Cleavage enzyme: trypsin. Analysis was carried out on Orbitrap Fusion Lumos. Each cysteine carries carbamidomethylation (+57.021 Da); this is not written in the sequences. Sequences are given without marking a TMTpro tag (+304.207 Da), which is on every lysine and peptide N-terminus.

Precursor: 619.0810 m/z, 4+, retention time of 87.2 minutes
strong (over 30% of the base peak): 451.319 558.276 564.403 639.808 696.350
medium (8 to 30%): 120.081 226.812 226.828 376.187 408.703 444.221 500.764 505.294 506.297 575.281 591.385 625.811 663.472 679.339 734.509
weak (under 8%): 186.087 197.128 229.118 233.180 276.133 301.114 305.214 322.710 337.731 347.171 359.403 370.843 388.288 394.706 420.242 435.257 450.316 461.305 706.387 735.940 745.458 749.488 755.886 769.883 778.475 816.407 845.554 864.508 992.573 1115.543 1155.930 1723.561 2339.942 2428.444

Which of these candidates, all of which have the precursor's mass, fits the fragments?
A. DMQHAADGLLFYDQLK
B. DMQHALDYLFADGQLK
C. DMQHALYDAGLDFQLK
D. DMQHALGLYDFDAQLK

B fits best.

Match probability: 99%
Identified fragments:
immonium F	120.081
int GQ	186.087
int LD	229.118
int DGQ	301.114
whole tag	305.214
b(4)++	408.703
b(1)	420.242
b(5)++	444.221
y(1)	451.319
b(6)++	500.764
b(7)++	558.276
y(2)	564.403
b(8)++	639.808
b(3)	679.339
b(9)++	696.350
y(4)	749.488
b(10)++	769.883
y(5)	864.508
b(7)	1115.543